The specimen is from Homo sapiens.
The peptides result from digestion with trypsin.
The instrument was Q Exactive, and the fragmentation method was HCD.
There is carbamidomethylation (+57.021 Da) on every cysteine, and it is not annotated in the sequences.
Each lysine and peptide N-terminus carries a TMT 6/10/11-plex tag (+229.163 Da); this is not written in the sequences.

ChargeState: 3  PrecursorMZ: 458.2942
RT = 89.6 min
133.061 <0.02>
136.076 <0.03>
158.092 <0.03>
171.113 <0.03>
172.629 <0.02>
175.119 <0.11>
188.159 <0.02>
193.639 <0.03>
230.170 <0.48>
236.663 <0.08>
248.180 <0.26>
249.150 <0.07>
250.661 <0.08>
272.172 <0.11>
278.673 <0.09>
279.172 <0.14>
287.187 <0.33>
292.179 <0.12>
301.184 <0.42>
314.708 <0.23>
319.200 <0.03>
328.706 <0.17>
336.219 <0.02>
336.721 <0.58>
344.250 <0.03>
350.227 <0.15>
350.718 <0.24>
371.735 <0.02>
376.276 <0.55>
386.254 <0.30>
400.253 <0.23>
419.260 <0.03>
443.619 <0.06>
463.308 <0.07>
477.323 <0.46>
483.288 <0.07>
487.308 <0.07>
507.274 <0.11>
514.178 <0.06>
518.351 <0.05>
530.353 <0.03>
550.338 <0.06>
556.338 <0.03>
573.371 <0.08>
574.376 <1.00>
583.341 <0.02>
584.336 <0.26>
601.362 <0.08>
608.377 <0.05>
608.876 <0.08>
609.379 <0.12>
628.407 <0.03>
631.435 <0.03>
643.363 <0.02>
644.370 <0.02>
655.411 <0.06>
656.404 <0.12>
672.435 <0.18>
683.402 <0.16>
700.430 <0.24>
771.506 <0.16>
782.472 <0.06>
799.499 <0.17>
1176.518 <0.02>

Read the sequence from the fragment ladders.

The precursor is at m/z 458.2942, its charge is 3+, and its neutral mass is 1371.861 Da.

Starting from water plus a proton (19.018), the y series reads from the C-terminus:
y1 376.276: +357.258 = K(+229.16)
y2 477.323: +101.047 = T
y3 574.376: +97.053 = P
What is left from the last y ion to MH+: 798.49 = a gap, not read here

Starting from a proton (1.007), the b series reads from the N-terminus:
b 601.362: +600.355 = a gap, not read here
b 700.430: +99.068 = V
b 799.499: +99.069 = V
MH+ minus water minus the last b ion: 555.36 = a gap, not read here

What the steps support is <600.355>VVPTK; they leave the rest open.

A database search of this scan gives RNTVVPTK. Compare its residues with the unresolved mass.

Gap 600.355 -> [TMT6plex]-RNT (600.355)
Its calculated mass is 1371.860 Da, and the precursor gives 1371.861.

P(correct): 0.99
Peak identities: 376.276 -> y1, 477.323 -> y2, 574.376 -> y3, 193.639 -> b1++, 250.661 -> b2++, 601.362 -> b3, 301.184 -> b3++, 700.430 -> b4, 350.718 -> b4++, 799.499 -> b5, 400.253 -> b5++, 483.288 -> b2-NH3, 584.336 -> b3-NH3, 292.179 -> b3-H2O++, 683.402 -> b4-NH3, 782.472 -> b5-NH3, 573.371 -> a3, 672.435 -> a4, 771.506 -> a5, 230.170 -> tag ion